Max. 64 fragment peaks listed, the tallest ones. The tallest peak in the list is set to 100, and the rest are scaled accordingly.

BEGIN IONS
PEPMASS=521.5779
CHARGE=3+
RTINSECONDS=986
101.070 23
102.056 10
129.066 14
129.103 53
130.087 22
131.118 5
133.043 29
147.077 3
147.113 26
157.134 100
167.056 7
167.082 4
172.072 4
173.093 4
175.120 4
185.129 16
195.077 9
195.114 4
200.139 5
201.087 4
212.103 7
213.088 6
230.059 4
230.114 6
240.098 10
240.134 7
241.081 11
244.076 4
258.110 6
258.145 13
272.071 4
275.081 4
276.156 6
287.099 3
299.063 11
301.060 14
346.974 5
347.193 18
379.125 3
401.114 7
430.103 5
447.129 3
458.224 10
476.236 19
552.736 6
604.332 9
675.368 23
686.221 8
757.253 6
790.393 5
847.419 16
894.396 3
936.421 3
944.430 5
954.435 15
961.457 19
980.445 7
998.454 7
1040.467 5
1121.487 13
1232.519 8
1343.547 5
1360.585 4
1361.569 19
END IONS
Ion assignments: a2 at 157.13, y1-H2O at 129.10, C(cam) immonium at 133.04, y1 at 147.11, Q immonium at 101.07, y6 at 675.37, y1-NH3 at 130.09, y9 at 961.46, y12-NH3 at 1361.57, y4 at 476.24, y3 at 347.19, y8 at 847.42, b2 at 185.13, y2-H2O at 258.15, y10 at 1121.49, y4-H2O at 458.22, int QE-H2O at 240.10, E immonium at 102.06, y5 at 604.33, y11-H2O at 1232.52, int QE-CO at 230.11, y10-NH3 2+ at 552.74, int QE at 258.11, y2 at 276.16, y7 at 790.39, int AK at 200.14, y9-NH3 at 944.43, int EA at 201.09, int EA-CO at 173.09, y12-H2O at 1360.59, int NG at 172.07, int C[Carbamidomethyl]N at 275.08, int NGD at 287.10, int C[Carbamidomethyl]NGD at 447.13
Putative peptide: ALQEC[Carbamidomethyl]NGDAKEAEK 99%
Modified residues: carbamidomethylation on C5 | Formula: C62H103N19O26S | Precursor error: +4.9 ppm | Matched intensity: 73% | From protein: Elongation factor Ts (tsf, A0AA87TEG1) | Location: 25-38 | Precursor neutral mass: 1561.712 Da | Order taken from the database: A1-L2, Q3-E4

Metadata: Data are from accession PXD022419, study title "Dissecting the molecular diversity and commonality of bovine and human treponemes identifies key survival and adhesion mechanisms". Sample details: material: cell pellet. Enzymatic digestion was performed using trypsin. The instrument in this experiment was Q Exactive.